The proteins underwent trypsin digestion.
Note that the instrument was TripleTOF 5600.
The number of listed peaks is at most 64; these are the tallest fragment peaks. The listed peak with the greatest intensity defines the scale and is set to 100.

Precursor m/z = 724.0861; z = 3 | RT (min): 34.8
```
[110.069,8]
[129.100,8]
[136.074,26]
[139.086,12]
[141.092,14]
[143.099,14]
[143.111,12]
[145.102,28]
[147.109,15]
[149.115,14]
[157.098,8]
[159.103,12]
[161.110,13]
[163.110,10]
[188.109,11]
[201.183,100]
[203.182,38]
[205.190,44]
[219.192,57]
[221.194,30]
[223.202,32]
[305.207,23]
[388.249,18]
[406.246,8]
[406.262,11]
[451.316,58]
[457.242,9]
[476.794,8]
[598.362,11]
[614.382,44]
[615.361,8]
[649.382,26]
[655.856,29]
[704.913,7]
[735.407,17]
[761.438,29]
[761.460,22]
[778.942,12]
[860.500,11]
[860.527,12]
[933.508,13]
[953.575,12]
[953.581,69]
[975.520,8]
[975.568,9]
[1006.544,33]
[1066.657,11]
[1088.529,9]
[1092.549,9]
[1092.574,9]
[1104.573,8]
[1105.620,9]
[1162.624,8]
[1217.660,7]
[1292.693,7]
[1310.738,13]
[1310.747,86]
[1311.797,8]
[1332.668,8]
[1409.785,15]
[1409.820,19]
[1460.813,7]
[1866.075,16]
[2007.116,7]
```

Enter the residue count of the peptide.
Number of residues: 10.

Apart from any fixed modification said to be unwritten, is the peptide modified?
Affirmative: an iTRAQ 8-plex tag on the N-terminus, an iTRAQ 8-plex tag on K2 and an iTRAQ 8-plex tag on K10.

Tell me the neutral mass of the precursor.
Neutral mass = 3 × (m/z − 1.00728) = 2169.236 Da.

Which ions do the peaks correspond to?
136.07 (Imm-Y) | 406.26 (b_1) | 451.32 (y_1) | 598.36 (b_5^2) | 614.38 (y_2) | 761.46 (y_3) | 778.94 (b_8^2) | 860.53 (y_4) | 953.58 (b_3) | 1066.66 (b_4) | 1104.57 (y_6) | 1217.66 (y_7) | 1310.74 (b_6) | 1409.82 (b_7)

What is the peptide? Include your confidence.
#1 (+304.21)-TK(+304.21)DIEDVFYK(+304.21) (0.99)